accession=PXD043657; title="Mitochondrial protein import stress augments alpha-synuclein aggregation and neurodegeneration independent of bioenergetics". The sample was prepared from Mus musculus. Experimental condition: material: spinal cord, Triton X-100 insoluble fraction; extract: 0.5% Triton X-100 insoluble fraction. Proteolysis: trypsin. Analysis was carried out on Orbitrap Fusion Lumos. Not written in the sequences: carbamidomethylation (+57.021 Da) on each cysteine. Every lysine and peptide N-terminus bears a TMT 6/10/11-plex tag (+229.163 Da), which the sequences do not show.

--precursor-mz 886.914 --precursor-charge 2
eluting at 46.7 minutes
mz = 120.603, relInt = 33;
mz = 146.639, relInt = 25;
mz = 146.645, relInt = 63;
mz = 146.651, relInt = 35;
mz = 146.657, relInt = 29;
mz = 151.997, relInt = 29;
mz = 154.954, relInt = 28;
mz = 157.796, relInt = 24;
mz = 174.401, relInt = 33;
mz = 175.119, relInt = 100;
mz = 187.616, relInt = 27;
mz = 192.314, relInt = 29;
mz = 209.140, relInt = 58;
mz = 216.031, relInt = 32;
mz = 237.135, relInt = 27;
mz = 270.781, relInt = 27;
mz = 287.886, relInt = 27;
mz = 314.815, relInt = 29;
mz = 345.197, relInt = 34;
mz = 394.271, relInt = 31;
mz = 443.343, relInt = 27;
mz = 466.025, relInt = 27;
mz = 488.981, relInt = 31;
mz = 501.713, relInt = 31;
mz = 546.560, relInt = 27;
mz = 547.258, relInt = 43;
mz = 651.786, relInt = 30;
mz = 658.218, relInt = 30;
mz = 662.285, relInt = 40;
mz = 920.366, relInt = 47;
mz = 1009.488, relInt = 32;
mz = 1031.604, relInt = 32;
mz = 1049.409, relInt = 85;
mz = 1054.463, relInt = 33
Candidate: DSDDEEEVVHVDR [0.99]
Mods: only the fixed ones; Molecular formula: C69[13C]4H114N19[15N]O31; Monoisotopic mass: 1771.8063 Da; Intensity explained: 28%; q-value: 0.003; Protein's organism: Mus musculus
Peak assignments: y(1) at 175.119 | b(1) at 345.197 | b(3) at 547.258 | b(4) at 662.285 | b(6) at 920.366 | b(7) at 1049.409